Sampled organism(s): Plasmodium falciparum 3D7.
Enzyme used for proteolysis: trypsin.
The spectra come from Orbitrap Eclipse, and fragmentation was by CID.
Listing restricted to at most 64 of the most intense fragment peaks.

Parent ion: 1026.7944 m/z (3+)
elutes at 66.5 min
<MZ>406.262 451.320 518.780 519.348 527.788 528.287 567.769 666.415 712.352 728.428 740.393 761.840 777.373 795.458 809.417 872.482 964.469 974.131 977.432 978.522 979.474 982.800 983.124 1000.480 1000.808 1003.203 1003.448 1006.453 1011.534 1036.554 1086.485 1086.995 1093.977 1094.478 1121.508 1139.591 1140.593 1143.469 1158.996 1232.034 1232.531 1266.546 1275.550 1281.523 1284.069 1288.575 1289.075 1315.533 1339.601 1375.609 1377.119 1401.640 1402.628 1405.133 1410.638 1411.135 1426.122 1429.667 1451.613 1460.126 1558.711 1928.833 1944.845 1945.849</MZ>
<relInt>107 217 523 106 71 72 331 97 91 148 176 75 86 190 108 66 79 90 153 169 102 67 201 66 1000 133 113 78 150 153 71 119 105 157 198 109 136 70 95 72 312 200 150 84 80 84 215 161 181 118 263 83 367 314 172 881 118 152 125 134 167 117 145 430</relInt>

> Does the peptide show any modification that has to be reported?
Yes, namely a TMTpro tag on the N-terminus, carbamidomethylation on C8, phosphorylation on S17, carbamidomethylation on C18 and a TMTpro tag on K20.

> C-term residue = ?
Lysine, written K.

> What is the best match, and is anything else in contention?
[TMTpro]-TIFESEQC[Carbamidomethyl]EESNADARS[Phospho]C[Carbamidomethyl]EK[TMTpro], probability 99%

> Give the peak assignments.
406.26 [b1], 451.32 [y1], 518.78 [y6-H3PO4++], 519.35 [b2], 567.77 [y6++], 666.42 [b3], 712.35 [y10-H3PO4++], 740.39 [y3], 795.46 [b4], 809.42 [y4-H3PO4], 1011.53 [b6], 1036.55 [y6-H3PO4], 1139.59 [b7], 1140.59 [b7 M+1], 1232.53 [y7-NH3], 1944.85 [b14]

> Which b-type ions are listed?
b1, b2, b3, b4, b6, b7 and b14.